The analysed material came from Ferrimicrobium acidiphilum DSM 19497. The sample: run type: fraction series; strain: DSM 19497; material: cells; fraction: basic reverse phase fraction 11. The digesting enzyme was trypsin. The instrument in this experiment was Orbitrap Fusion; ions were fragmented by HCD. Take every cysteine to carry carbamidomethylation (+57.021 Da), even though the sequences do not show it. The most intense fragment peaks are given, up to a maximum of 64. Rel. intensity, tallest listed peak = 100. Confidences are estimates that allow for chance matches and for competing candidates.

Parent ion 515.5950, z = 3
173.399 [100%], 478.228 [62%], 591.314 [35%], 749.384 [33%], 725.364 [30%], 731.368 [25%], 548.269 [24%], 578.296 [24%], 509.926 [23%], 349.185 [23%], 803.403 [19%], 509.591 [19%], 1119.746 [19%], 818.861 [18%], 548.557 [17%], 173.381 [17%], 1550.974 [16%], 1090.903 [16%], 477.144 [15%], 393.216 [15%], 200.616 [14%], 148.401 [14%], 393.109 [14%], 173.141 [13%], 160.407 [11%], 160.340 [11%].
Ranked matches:
1) KYTGGAFAGTIESSR (confidence 0.99)
Mods: none
Mass error: +0.1 ppm
Cleavages seen: 7 of 14
Taxon: Ferrimicrobium acidiphilum
Measured neutral mass: 1543.763 Da
Ion assignments: 349.185 y3, 393.216 b3, 478.228 y4, 509.591 precursor-H2O³⁺, 509.926 precursor-NH3³⁺, 578.296 b6, 591.314 y5, 725.364 b7, 731.368 y7-H2O, 749.384 y7